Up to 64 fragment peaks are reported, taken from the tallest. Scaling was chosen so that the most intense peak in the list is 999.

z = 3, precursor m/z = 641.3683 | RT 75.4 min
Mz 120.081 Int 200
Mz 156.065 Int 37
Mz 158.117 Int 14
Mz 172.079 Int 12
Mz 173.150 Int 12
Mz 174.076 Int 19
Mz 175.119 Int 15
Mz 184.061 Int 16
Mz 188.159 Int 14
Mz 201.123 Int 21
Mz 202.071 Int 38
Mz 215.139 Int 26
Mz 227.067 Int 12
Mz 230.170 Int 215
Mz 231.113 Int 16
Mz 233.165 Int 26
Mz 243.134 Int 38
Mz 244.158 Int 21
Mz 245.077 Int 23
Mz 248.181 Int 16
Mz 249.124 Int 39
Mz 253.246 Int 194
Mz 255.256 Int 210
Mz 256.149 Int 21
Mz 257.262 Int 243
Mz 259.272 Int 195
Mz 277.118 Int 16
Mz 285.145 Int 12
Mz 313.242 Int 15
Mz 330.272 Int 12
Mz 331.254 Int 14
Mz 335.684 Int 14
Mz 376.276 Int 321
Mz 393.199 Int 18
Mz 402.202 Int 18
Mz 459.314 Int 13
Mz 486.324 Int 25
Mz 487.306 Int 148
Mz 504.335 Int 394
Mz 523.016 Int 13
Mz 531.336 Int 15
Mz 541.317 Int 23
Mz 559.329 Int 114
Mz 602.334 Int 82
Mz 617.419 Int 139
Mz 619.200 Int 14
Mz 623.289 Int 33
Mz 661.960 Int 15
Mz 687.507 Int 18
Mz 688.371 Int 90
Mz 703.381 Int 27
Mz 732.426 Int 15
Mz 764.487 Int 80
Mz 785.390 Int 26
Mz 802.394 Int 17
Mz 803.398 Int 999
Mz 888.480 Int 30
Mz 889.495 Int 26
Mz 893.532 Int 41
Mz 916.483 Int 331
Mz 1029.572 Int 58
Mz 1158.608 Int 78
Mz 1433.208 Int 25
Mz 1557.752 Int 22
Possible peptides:
1. [TMT6plex]-TK[Succinyl]EDIIEFIQK[TMT6plex] | 0.90
Elemental formula: C82[13C]8H146N16[15N]2O27
Monoisotopic mass: 1921.0814 Da
Error: +0.9 ppm
Bonds covered: 9 of 10
Order not fixed by the main ion series: T1-K2
Interpreted peaks: 120.081 (imm. F), 215.139 (IE-28 internal), 227.067 (ED-18 internal), 230.170 (cleaved tag), 243.134 (IE internal), 244.158 (y2-17^2+), 245.077 (ED internal), 249.124 (EF-28 internal), 277.118 (EF internal), 335.684 (b3-18^2+), 376.276 (y1), 393.199 (b4-18^2+), 402.202 (b4^2+), 486.324 (y2-18), 487.306 (y2-17), 504.335 (y2), 531.336 (a2), 541.317 (b2-18), 559.329 (b2), 617.419 (y3), 688.371 (b3), 764.487 (y4), 785.390 (b4-18), 803.398 (b4), 893.532 (y5), 916.483 (b5), 1029.572 (b6), 1158.608 (b7)

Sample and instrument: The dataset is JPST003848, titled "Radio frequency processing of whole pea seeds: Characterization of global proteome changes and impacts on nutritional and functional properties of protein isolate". This one is from Lathyrus oleraceus subsp. oleraceus. Sample details: material: seed protein isolate. Enzymatic digestion was performed using trypsin. For these measurements the instrument was Q Exactive.